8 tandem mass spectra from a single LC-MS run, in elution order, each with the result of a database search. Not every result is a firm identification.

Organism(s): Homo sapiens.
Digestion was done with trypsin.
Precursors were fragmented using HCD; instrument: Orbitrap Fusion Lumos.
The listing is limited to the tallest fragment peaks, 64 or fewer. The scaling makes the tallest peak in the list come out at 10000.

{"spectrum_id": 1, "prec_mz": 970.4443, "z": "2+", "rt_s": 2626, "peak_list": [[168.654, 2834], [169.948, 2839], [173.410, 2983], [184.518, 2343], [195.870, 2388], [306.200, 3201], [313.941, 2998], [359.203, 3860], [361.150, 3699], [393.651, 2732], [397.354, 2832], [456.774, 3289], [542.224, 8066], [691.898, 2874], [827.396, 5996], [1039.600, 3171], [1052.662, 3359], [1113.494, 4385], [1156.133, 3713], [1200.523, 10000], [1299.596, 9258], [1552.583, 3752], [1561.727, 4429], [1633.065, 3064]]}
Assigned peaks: y3 +PSR at 359.203, y12 at 1200.523, y13 +V at 1299.596, y15 +YV at 1561.727, b4 at 542.224, b7 +VVS at 827.396, b10 +GND at 1113.494, b3-H2O at 361.150
Hits:
1) (cam)-ASYYVVSGNDPANGEPSR (confidence 30%)

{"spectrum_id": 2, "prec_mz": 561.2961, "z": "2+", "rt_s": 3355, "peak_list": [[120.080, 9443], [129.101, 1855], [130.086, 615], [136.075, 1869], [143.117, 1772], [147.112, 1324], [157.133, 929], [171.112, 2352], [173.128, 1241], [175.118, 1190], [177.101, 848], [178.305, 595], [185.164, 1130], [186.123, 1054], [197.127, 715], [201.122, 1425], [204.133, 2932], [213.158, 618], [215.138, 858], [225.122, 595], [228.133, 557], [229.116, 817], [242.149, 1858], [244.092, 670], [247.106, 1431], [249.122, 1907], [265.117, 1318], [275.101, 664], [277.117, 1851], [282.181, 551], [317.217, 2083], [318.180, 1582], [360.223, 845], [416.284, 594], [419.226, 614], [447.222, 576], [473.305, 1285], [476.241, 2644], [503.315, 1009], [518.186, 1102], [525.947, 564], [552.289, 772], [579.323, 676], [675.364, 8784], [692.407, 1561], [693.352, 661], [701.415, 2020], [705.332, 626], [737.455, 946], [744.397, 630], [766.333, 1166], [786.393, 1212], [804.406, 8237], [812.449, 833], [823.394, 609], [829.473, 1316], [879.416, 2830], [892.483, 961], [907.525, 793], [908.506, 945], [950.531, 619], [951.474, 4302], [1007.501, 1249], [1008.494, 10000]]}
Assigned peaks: -
Hits: unknown

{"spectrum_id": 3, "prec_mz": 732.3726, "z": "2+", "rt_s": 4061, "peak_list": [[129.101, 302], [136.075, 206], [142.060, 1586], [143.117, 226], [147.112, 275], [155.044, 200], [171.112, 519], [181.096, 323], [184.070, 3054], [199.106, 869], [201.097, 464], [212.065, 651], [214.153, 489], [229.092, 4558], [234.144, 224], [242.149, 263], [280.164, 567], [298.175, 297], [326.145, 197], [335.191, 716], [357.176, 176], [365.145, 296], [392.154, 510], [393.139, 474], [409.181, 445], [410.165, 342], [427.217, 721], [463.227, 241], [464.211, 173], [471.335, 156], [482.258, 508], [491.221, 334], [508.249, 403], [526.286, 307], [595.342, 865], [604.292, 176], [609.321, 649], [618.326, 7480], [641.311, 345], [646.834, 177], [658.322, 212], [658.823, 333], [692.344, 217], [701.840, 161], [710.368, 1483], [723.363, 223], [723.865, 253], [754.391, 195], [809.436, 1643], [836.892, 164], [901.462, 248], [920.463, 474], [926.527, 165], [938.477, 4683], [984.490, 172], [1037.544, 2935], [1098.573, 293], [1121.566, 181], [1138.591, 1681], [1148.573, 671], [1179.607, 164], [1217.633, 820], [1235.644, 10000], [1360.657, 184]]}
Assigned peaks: y1 +K at 147.112, y2 +S at 234.144, y3 +T at 335.191, y4 +F at 482.258, y5 +L at 595.342, y6 +D at 710.368, y7 +V at 809.436, y8 +E at 938.477, y9 +V at 1037.544, y10 +T at 1138.591, y11 +P at 1235.644, y11(2+) at 618.326, b2 +(cam)-GN at 229.092, b3 +P at 326.145, y1-H2O at 129.101, y8-H2O at 920.463, y10-NH3 at 1121.566, y11-H2O at 1217.633, y11-H2O(2+) at 609.321, b2-NH3 at 212.065, b4-H2O at 409.181, b4-NH3 at 410.165, b5-H2O at 508.249, a2 at 201.097, precursor-H2O(2+) at 723.363, int. PT-CO at 171.112, int. PT-H2O at 181.096, int. PT at 199.106, int. PTV-H2O at 280.164, int. PTV at 298.175, int. PTVE at 427.217, int. PTVEV at 526.286, int. PTVEVD at 641.311, precursor-H2O(2+) M+1 at 723.865
Hits:
1) (cam)-GNPTVEVDLFTSK (confidence 60%)

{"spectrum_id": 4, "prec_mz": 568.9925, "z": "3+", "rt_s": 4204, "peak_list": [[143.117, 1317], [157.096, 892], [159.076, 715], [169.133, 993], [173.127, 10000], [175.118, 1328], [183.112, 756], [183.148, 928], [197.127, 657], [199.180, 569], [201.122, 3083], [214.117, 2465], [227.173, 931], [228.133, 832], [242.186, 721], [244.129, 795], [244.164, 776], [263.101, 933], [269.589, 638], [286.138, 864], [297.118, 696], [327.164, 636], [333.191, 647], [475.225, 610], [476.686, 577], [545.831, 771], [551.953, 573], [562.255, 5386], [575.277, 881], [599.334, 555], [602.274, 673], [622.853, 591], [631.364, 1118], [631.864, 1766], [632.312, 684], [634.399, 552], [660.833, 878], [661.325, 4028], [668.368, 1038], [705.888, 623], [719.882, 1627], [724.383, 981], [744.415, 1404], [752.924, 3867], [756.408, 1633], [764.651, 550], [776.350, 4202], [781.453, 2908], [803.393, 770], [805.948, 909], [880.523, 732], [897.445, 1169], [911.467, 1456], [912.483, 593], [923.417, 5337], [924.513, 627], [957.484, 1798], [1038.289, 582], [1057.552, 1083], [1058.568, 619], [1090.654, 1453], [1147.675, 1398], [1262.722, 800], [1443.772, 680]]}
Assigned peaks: y5 at 668.368, y6 +I at 781.453, y7 +V at 880.523, y9 +PL at 1090.654, y9(2+) at 545.831, y10 +G at 1147.675, y11(2+) +N at 631.364, y14(2+) +SGV at 752.924, b2 +TV at 201.122, b10 at 924.513, y11-NH3(2+) at 622.853, y14-NH3(2+) at 744.415, b2-H2O at 183.112, b4-H2O at 327.164, a2 at 173.127, int. VSG at 244.129
Hits:
1) TVSGVNGPLVILDH(cam)VK (confidence 25%)
2) TVSGVNGPLVILD(cam)HVK (confidence 10%)
The peaks do not settle the modification site.

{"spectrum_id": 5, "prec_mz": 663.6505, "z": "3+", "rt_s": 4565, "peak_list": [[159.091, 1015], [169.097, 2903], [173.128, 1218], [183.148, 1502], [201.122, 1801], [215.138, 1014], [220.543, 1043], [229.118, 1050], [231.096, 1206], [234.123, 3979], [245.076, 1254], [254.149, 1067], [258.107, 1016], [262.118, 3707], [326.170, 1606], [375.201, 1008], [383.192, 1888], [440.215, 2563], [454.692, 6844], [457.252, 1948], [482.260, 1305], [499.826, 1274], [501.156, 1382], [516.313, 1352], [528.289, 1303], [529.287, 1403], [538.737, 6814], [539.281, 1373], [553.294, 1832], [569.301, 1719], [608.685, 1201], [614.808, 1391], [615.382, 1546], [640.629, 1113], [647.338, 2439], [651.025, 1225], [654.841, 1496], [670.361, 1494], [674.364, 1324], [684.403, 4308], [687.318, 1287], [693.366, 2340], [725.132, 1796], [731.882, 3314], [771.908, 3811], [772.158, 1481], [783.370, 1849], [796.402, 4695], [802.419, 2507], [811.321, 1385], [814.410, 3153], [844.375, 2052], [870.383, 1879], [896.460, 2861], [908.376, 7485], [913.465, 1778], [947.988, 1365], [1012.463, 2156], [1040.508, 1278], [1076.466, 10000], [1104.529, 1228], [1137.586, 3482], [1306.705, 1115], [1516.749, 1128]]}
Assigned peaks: y7 at 811.321, y8 +P at 908.376, y8(2+) at 454.692, y10 +PA at 1076.466, y10(2+) at 538.737, b2 +(cam)-GF at 262.118, b3 +I at 375.201, b8 at 814.410, y8-CH4SO at 844.375, y10-CH4SO at 1012.463, b8-H2O at 796.402, a2 at 234.123, int. PGID at 383.192, int. PGIDV at 482.260
Hits:
1) (cam)-GFIGPGIDVPAPDM(ox)STGER (confidence 35%)

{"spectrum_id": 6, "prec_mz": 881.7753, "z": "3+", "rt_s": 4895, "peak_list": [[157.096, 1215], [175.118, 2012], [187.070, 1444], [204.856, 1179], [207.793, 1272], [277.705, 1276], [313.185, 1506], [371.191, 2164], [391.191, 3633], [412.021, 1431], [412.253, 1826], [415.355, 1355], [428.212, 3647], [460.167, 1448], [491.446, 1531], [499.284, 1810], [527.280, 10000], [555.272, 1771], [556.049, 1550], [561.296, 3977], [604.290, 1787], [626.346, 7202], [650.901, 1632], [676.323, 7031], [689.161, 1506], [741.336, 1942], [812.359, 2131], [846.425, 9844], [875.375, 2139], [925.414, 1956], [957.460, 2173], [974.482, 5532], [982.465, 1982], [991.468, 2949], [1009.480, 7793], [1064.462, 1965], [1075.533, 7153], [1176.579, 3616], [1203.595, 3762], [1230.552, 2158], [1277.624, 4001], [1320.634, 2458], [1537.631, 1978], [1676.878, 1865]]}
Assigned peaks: y1 +R at 175.118, y3 +SE at 391.191, y5 +GL at 561.296, y6 +D at 676.323, y8 +GL at 846.425, y9 +Q at 974.482, y10 +T at 1075.533, y11 +T at 1176.579, y12 +T at 1277.624, y20(2+) at 1009.480, b3 +VDK(fo) at 371.191, b4 +G at 428.212, b5 +V at 527.280, b6 +V at 626.346, y9-NH3 at 957.460, a5 at 499.284, int. GV at 157.096, int. GE at 187.070, int. K(fo)GV at 313.185, int. K(fo)GVV at 412.253, int. PLAGTD at 555.272
Hits:
1) VDK(fo)GVVPLAGTDGETTTQGLDGLSER (confidence 85%)

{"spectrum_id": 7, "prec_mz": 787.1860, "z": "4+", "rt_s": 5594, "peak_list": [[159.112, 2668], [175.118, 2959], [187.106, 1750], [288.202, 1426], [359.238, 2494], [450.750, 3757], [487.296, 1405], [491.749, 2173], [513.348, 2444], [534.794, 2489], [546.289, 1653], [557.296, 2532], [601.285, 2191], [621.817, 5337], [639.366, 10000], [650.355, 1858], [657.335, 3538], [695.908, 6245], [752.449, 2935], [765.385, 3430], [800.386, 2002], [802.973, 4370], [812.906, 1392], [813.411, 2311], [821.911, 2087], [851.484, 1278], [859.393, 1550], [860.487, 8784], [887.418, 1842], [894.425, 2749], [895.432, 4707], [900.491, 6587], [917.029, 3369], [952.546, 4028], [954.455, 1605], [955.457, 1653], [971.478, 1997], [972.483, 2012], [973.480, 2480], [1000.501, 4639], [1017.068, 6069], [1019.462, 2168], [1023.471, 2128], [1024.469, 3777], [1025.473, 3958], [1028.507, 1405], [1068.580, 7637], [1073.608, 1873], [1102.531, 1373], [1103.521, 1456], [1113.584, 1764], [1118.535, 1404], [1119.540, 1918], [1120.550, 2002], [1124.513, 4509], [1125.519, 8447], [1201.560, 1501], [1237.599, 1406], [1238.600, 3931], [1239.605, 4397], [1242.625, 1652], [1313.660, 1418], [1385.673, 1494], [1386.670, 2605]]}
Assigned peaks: y1 +R at 175.118, y2 +L at 288.202, y4 +KP at 513.348, y11(2+) at 639.366, y12(2+) +L at 695.908, y13(2+) +I at 752.449, y14(2+) +T at 802.973, y15(2+) +D at 860.487, y16(2+) +L at 917.029, y17(2+) +A at 952.546, y18(2+) +E at 1017.068, y19(2+) +L at 1073.608, b8 at 800.386, b9 +S at 887.418, b10 +L at 1000.501, b11 +L at 1113.584, b11(2+) at 557.296, b12 +E at 1242.625, b12(2+) at 621.817, b13 +A at 1313.660, b13(2+) at 657.335, b16(2+) +LDT at 821.911, y15-H2O(2+) at 851.484, b10-H2O(2+) at 491.749, b16-H2O(2+) at 812.906, int. VS-CO at 159.112, int. VS at 187.106, int. PPTRPT at 650.355, b16-H2O(2+) M+1 at 813.411
Hits:
1) K(cam)EGNASGVSLLEALDTILPPTRPTDKPLR (confidence 25%)
2) KE(cam)GNASGVSLLEALDTILPPTRPTDKPLR (confidence 15%)
The peaks do not settle the modification site.

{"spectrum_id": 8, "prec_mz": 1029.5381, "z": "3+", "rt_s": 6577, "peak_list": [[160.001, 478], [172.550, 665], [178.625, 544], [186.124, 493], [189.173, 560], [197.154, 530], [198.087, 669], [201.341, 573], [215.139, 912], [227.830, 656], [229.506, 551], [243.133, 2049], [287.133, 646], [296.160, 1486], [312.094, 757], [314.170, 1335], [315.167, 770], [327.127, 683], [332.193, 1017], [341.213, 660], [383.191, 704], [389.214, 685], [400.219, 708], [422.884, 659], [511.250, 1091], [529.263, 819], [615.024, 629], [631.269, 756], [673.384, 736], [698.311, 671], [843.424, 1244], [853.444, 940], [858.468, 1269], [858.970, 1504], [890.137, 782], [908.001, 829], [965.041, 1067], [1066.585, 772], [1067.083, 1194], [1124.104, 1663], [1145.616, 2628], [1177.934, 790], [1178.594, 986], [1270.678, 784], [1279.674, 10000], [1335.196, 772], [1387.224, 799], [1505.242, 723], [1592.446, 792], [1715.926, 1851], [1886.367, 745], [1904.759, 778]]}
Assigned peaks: y3 +NAK at 332.193, y6 +DII at 673.384, y10 at 1145.616, y16 at 1715.926, y16(2+) at 858.468, y17(2+) +V at 908.001, y20(2+) +GFL at 1066.585, y21(2+) +D at 1124.104, y24(2+) +PDV at 1279.674, y26(2+) +SQ at 1387.224, b2 +EL at 243.133, b3 +A at 314.170, b5 +SQ at 529.263, y3-NH3 at 315.167, y24-H2O(2+) at 1270.678, y25-NH3(2+) at 1335.196, b3-H2O at 296.160, b4-H2O at 383.191, b5-H2O at 511.250, a2 at 215.139, int. ASQ at 287.133, int. LASQ at 400.219, int. PDVDGF at 631.269, y16(2+) M+1 at 858.970, y20(2+) M+1 at 1067.083
Hits:
1) ELASQPDVDGFLVGGASLK(cam)PEFVDIINAK (confidence 35%)